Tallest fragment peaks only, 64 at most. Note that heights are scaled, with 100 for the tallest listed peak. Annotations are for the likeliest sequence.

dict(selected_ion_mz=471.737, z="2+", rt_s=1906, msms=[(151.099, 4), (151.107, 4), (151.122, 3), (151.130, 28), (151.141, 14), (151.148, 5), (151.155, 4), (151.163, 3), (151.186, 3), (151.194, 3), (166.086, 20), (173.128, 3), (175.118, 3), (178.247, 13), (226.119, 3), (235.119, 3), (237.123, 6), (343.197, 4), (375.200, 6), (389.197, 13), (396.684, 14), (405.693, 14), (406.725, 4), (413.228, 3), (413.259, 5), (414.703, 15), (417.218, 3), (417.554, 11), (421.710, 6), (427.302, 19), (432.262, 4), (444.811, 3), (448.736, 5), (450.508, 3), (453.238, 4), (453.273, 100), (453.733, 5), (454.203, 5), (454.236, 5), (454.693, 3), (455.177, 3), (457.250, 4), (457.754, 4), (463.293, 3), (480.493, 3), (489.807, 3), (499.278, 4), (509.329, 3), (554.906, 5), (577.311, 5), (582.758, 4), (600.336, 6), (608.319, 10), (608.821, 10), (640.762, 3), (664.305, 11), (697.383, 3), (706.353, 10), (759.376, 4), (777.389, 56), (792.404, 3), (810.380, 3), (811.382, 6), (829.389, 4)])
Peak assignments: 166.086 y1, 237.123 y2, 389.197 b7++, 577.311 b5, 664.305 int. PHTQEA, 706.353 b6, 759.376 b7-H2O, 777.389 b7, 811.382 y7-H2O, 829.389 y7
Best candidate: IPHTQEAF
ID confidence: 0.99
Calculated mass: 941.4607 Da
Share of listed intensity explained: 25%
Cleavages seen: 4 of 7
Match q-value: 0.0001
Protein: Tyrosine-protein kinase BAZ1B (BAZ1B, Q9UIG0)
Position in protein: 25-32
Neutral mass: 941.459 Da
Residues the ladder does not order: P2-Q5

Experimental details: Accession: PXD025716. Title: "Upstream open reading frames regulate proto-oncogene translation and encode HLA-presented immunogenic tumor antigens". Sample species: Homo sapiens. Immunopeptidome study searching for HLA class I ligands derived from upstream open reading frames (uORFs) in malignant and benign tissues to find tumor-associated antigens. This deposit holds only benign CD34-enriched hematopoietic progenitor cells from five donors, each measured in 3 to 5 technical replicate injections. Experimental condition: material: CD34-enriched hematopoietic progenitor cells from mobilized blood; clinical group: benign (no hematological malignancy); extract: HLA class I peptides (W6/32 immunoaffinity); method: nano-LC-MS/MS, Orbitrap Fusion Lumos, CID, positive. The spectra come from peptides that were not subjected to protease digestion. Fragmentation mode: CID.